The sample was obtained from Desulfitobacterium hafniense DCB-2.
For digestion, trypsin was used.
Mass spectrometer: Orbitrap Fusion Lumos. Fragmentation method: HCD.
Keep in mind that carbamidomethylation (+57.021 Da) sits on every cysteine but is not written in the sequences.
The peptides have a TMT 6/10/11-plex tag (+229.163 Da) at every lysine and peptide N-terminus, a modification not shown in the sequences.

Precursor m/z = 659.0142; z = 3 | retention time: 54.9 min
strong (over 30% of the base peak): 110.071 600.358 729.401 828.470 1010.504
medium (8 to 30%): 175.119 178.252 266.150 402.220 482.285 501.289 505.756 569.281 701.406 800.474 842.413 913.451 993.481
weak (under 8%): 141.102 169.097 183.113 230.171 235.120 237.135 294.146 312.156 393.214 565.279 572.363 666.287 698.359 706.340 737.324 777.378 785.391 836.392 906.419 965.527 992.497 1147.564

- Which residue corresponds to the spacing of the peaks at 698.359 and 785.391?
  Observed 87.032, residue mass 87.032, matched to serine (S).

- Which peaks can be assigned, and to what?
  b5	729.401
y10	1010.504
imm. H	110.071
b6	828.470
b4	600.358
y9	913.451
y8	842.413
b3	501.289
b2	402.220
a5	701.406
a6	800.474
y10-NH3	993.481
y1	175.119
y4	482.285
y10(2+)	505.756
int(PA-CO)	141.102
y11	1147.564
intact tag	230.171
y7	785.391
a4	572.363
b7	965.527
y6	698.359
int(PA)	169.097
y11-H2O(2+)	565.279
int(VH)	237.135
int(HP)	235.120
y10-H2O	992.497

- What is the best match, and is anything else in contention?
  GDVVEVHPAGSSEHAVR
Match probability: 99%

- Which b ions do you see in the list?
  b2, b3, b4, b5, b6 and b7.

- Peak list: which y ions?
  y1, y4, y6, y7, y8, y9, y10 and y11.